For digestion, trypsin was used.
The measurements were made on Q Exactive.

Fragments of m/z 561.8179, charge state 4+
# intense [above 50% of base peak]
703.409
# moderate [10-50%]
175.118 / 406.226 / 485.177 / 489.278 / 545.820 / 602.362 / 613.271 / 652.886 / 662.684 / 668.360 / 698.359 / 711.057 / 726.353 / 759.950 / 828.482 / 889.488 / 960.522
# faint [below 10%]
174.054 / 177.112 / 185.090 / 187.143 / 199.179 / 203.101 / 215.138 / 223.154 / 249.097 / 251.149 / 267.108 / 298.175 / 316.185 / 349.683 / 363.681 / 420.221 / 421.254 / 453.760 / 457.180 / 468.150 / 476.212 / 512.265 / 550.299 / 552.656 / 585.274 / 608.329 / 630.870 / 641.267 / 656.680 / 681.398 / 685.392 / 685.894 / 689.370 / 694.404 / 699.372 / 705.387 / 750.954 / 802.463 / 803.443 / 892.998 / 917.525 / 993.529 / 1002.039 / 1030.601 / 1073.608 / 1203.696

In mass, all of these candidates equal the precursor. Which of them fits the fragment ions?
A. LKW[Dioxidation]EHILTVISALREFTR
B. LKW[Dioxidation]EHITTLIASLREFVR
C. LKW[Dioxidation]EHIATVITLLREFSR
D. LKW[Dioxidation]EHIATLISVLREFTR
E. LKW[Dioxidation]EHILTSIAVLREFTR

B, sequence LKW[Dioxidation]EHITTLIASLREFVR.

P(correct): 0.90
Peak annotations:
- 175.118: y1
- 185.090: TT-H2O internal
- 187.143: IT-CO internal
- 203.101: TT internal
- 215.138: IT internal
- 223.154: HI-CO internal
- 249.097: EH-H2O internal
- 251.149: HI internal
- 267.108: EH internal
- 298.175: ITT-H2O internal
- 316.185: ITT internal
- 363.681: b5++
- 420.221: b6++
- 421.254: y3
- 453.760: y7++
- 476.212: KW[Dioxidation]E internal
- 485.177: W[Dioxidation]EH internal
- 489.278: y8++
- 512.265: b8-H2O++
- 545.820: y9++
- 550.299: y4
- 552.656: y14+++
- 602.362: y10++
- 613.271: KW[Dioxidation]EH internal
- 652.886: y11++
- 668.360: y16+++
- 689.370: y5-NH3
- 694.404: y12-H2O++
- 698.359: a5
- 703.409: y12++
- 711.057: y17+++
- 726.353: b5
- 759.950: y13++
- 828.482: y14++
- 889.488: y7-NH3
- 892.998: y15++
- 960.522: y8-NH3
- 993.529: y16-NH3++
- 1002.039: y16++
- 1073.608: y9-NH3